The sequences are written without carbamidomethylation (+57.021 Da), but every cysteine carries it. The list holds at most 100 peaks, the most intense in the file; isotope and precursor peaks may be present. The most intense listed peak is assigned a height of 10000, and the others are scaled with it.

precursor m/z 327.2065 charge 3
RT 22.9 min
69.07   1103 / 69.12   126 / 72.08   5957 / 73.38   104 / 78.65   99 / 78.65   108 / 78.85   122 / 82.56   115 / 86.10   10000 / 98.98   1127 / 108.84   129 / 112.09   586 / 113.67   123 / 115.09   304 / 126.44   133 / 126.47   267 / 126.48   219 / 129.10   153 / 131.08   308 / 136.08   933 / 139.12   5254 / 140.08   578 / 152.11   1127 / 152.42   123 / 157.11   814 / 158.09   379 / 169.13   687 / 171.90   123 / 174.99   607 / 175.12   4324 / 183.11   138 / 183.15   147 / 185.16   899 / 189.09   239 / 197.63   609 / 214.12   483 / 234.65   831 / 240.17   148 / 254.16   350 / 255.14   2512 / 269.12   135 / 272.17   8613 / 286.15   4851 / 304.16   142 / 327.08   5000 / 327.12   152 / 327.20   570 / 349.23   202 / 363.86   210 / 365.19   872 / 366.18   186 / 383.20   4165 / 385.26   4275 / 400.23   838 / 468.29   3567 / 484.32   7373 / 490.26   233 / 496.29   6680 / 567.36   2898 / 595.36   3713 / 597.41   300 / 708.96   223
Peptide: REPIVIPR (prob. 99%)
Modifications: none
Calculated monoisotopic mass: 978.5974 Da
Explained intensity: 74%
Source protein: Isocitrate dehydrogenase [NADP] (SMACR_06282, A0A8S8ZWI8)
Protein positions: 161-168
Species: Sordaria macrospora
Residues whose order the peaks leave open: R1-E2
Peak labels:
86.10 → L/I immonium
272.17 → y2+
484.32 → y4+
496.29 → b4+
72.08 → V immonium
286.15 → b2+
175.12 → y1+
385.26 → y3+
383.20 → b3+
595.36 → b5+
468.29 → a4+
567.36 → a5+
255.14 → y2-NH3+
365.19 → b3-H2O+
157.11 → y1-H2O+
112.09 → R-NH3 immonium
158.09 → y1-NH3+
254.16 → y2-H2O+
597.41 → y5+
366.18 → b3-NH3+
269.12 → b2-NH3+

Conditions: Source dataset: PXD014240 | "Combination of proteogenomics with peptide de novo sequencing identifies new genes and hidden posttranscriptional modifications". Material from Sordaria macrospora was analysed. Experimental condition: strain: R19027 (wild type); genotype: wild type; genome: PRJNA391581; material: mycelium; time: 7 days; medium: BMM liquid medium; method: trypsin digestion, pH 8. Peptides were produced with trypsin as the protease.